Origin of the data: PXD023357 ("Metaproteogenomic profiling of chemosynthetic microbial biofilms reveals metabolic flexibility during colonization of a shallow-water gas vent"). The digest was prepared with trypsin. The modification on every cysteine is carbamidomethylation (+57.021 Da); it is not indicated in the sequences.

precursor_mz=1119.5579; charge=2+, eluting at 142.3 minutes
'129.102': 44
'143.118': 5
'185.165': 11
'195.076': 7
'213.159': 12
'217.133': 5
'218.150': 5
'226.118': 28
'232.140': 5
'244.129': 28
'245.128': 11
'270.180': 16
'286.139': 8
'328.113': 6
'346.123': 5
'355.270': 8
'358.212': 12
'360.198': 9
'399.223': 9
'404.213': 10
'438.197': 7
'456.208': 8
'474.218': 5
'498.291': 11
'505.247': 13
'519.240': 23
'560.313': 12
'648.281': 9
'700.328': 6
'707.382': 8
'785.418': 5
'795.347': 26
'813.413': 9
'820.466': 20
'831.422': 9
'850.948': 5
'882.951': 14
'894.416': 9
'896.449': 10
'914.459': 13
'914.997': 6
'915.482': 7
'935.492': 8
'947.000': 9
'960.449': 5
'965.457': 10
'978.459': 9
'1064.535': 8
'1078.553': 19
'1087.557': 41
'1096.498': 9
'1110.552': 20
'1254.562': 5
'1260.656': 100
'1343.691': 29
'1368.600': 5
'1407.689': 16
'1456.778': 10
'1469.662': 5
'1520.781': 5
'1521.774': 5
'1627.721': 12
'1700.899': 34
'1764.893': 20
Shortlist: {"ETDKPFLM[+15.9949]PVEDIFSIQGR": "99%"}
Formula: C100H156N24O32S
Theoretical neutral mass: 2237.1038 Da
Precursor error: -1.1 ppm
Matched intensity: 56%
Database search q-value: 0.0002
Measured neutral mass: 2237.101 Da
Order not shown by the fragments: E1-D3, P5-F6, P9-V10, S15-I16, G18-R19
Ion assignments:
- y2, 232.140
- y3, 360.198
- y5, 560.313
- y6, 707.382
- y7, 820.466
- y8, 935.492
- y9, 1064.535
- y11, 1260.656
- y12, 1407.689
- y13, 1520.781
- y15, 1764.893
- y15 2+, 882.951
- y16 2+, 947.000
- b3, 346.123
- b4, 474.218
- b7, 831.422
- b8, 978.459
- y12-CH4SO, 1343.691
- y13-CH4SO, 1456.778
- y15-CH4SO, 1700.899
- y15-CH4SO 2+, 850.948
- y16-CH4SO 2+, 914.997
- b3-H2O, 328.113
- b4-H2O, 456.208
- b6-H2O, 700.328
- b7-H2O, 813.413
- b8-CH4SO, 914.459
- b8-H2O, 960.449
- parent-CH4SO 2+, 1087.557
- parent-H2O 2+, 1110.552
- PFL internal, 358.212
- PFLM[+15.9949] internal, 505.247
- y13 iso1, 1521.774